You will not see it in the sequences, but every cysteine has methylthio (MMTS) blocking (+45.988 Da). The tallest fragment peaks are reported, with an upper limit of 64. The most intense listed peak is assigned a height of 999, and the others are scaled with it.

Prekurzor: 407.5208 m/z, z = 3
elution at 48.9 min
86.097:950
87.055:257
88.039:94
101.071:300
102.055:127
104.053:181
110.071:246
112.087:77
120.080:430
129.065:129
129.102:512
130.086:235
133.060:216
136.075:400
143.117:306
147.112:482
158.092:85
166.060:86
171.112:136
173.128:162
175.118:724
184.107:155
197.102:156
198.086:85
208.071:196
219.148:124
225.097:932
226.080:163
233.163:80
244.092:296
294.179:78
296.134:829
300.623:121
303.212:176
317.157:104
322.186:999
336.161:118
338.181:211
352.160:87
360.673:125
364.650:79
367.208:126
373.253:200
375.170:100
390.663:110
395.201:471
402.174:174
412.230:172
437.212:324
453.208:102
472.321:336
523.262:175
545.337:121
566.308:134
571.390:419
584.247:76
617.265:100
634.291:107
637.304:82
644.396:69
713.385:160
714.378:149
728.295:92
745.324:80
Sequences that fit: {"SHAVQNM[Oxidation]DFR": "99%"}
Modifications: oxidation on M7
Calculated mass: 1219.5404 Da
Bond coverage: 8 of 9
Residues the ladder does not order: S1-H2
Identified fragments:
86.097:950 unknown
87.055:257 Imm-N
88.039:94 Imm-D
101.071:300 Imm-Q
102.055:127 unknown
104.053:181 Imm-M
110.071:246 Imm-H
112.087:77 Imm-R-NH3
120.080:430 Imm-F
129.065:129 unknown
129.102:512 unknown
130.086:235 unknown
133.060:216 unknown
136.075:400 unknown
143.117:306 unknown
147.112:482 unknown
158.092:85 y1-NH3+
166.060:86 unknown
171.112:136 unknown
173.128:162 unknown
175.118:724 y1+
184.107:155 unknown
197.102:156 a2+
198.086:85 unknown
208.071:196 unknown
219.148:124 unknown
225.097:932 b2+
226.080:163 unknown
233.163:80 unknown
244.092:296 unknown
294.179:78 unknown
296.134:829 b3+
300.623:121 unknown
303.212:176 unknown
317.157:104 unknown
322.186:999 y2+
336.161:118 unknown
338.181:211 unknown
352.160:87 unknown
360.673:125 unknown
364.650:79 unknown
367.208:126 a4+
373.253:200 unknown
375.170:100 unknown
390.663:110 unknown
395.201:471 b4+
402.174:174 unknown
412.230:172 unknown
437.212:324 y3+
453.208:102 unknown
472.321:336 unknown
523.262:175 b5+
545.337:121 unknown
566.308:134 unknown
571.390:419 unknown
584.247:76 y4+
617.265:100 unknown
634.291:107 y5-CH4SO+
637.304:82 b6+
644.396:69 unknown
713.385:160 unknown
714.378:149 unknown
728.295:92 unknown
745.324:80 unknown

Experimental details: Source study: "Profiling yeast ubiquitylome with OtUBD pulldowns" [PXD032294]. The origin of the sample is Saccharomyces cerevisiae. Yeast grown in YPD to mid-log phase and lysed by cryogrinding with NEM. Lysate was native or urea-denatured, then pulled down with OtUBD or control resin and eluted with glycine pH 2.5. Proteins were MMTS-alkylated, trypsin-digested and analysed by LC-MS/MS on a Q Exactive. Sample conditions: material: whole cell lysate, affinity pulldown eluate; medium: YPD; time: mid-exponential phase. Proteins were digested with trypsin. Spectrometer: Q Exactive.